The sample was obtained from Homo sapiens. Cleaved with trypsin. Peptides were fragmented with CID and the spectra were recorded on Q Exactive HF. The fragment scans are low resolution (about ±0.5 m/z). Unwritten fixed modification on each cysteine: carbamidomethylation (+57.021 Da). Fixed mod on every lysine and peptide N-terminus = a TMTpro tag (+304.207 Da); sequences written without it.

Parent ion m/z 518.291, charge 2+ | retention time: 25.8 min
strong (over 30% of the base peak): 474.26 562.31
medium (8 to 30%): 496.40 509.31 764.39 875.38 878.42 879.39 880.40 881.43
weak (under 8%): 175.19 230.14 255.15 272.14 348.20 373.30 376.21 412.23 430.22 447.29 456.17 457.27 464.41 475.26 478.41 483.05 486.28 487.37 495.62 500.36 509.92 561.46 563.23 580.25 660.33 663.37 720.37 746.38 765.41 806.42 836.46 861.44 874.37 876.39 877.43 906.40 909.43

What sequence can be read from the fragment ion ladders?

Precursor m/z 518.291 at 2+ works out to 1034.567 Da neutral mass.

The y ions, taken from the C-terminus, build up from water plus a proton (19.018):
y2 272.14: +253.12 = a mass that would fit P + R
y4 474.26: +202.12 = a mass that would fit A + M, or D + S, or T + T
y(n) 660.33: +186.07 = a mass that would fit W, or A + D, or E + G, or S + V
What is left from the last y ion to MH+: 375.24 = A with the terminal +304.21

Here is the b series, read from the N-terminus and starting from a proton (1.007):
b1 376.21: +375.20 = A with the terminal +304.21
b(n) 562.31: +186.10 = a mass that would fit W, or A + D, or E + G, or S + V
b(n) 663.37: +101.06 = T
b(n) 764.39: +101.02 = T
b(n) 861.44: +97.05 = P
Spacing between the final b ion and MH+ minus water: 156.12 = R

Together the steps give A[186.10 Da]TTPR, with each open stretch written as its mass.

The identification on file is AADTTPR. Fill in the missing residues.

AD weighs 186.064, for the gap of 186.10.
Calculated mass 1034.568 Da; observed 1034.567 Da.

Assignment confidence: firm
Identified fragments:
  255.15 y2-NH3
  272.14 y2
  376.21 b1
  430.22 b2-NH3
  456.17 y4-H2O
  474.26 y4
  475.26 y4 13C
  509.31 precursor-H2O++
  562.31 b3
  563.23 b3 13C
  660.33 y6
  663.37 b4
  746.38 b5-H2O
  764.39 b5
  765.41 b5 13C
  861.44 b6